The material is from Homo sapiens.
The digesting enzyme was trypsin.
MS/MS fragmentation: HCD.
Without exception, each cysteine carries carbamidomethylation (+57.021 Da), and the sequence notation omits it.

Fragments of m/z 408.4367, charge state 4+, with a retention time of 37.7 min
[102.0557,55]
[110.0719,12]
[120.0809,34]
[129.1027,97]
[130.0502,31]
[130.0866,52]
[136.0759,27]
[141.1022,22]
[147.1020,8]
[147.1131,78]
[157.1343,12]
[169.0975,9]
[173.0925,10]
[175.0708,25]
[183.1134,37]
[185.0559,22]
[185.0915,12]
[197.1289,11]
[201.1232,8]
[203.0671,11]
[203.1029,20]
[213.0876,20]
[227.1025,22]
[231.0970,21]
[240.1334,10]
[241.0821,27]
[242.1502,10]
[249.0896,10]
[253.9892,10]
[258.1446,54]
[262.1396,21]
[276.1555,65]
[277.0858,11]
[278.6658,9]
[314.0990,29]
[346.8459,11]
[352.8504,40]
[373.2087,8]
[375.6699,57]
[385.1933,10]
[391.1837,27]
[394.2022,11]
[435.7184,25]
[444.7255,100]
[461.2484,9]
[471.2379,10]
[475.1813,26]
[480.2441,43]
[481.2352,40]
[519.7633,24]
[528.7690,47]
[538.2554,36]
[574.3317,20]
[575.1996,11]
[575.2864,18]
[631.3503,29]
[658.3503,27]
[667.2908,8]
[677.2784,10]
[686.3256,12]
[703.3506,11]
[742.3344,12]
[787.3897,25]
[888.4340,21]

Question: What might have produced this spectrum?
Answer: DSEENPATEERPEK - 99%

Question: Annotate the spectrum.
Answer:
- 444.73: y7 2+
- 129.10: y1-H2O
- 147.11: y1
- 276.16: y2
- 102.06: imm. E
- 258.14: y2-H2O
- 130.09: y1-NH3
- 528.77: y9 2+
- 480.24: y8 2+
- 352.85: y9 3+
- 314.10: b3-H2O
- 658.35: y5
- 175.07: a2
- 787.39: y6
- 435.72: y7-H2O 2+
- 519.76: y9-H2O 2+
- 185.06: b2-H2O
- 227.10: internal PE
- 141.10: internal PA-CO
- 888.43: y7
- 231.10: internal TE
- 203.10: internal TE-CO
- 213.09: internal TE-H2O
- 394.20: y6 2+
- 575.20: b5
- 203.07: b2
- 471.24: y8-H2O 2+
- 385.19: y6-H2O 2+
- 173.09: internal AT
- 169.10: internal PA
- 373.21: y3

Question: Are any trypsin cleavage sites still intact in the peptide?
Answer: None.